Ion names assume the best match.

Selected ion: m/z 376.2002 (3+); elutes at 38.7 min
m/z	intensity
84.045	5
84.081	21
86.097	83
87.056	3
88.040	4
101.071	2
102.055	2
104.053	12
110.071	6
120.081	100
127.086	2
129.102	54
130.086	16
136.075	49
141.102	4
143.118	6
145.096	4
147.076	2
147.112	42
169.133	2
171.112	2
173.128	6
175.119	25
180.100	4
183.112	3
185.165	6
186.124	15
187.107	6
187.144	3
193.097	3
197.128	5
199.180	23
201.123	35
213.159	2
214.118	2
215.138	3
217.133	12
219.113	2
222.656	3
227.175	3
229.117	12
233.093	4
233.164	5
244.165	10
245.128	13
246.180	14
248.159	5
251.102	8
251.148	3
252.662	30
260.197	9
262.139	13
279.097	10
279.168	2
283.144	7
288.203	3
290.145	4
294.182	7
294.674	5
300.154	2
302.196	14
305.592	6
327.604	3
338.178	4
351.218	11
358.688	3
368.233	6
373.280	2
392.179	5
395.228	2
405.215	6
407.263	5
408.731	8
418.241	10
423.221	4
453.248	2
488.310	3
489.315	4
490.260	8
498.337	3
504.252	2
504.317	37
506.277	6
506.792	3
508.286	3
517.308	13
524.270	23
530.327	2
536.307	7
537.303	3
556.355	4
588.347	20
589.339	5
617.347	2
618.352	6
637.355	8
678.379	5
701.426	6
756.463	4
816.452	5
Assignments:
120.08,immonium F
86.10,immonium L/I
136.08,immonium Y
175.12,y(1)
84.08,immonium K-NH3
588.35,y(5)
517.31,y(4)
351.22,y(6)++
418.24,y(3)
408.73,y(7)++
490.26,y(8)++
283.14,a(2)
701.43,y(6)
294.67,y(5)++
392.18,YDL internal
816.45,y(7)
290.15,y(2)
88.04,immonium D
300.15,DLA internal
Plausible peptides:
* FYDLAVKDR (confidence 99%)
Monoisotopic mass: 1125.5819 Da; Mass error: -2.7 ppm; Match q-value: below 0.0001; Protein's organism: Nasonia vitripennis; Observed mass: 1125.579 Da; Stretches of unproven order: none

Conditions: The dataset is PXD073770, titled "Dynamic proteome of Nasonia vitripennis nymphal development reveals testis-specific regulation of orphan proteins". Species sampled: Nasonia vitripennis. The sample was digested using trypsin. Spectra from Q Exactive HF.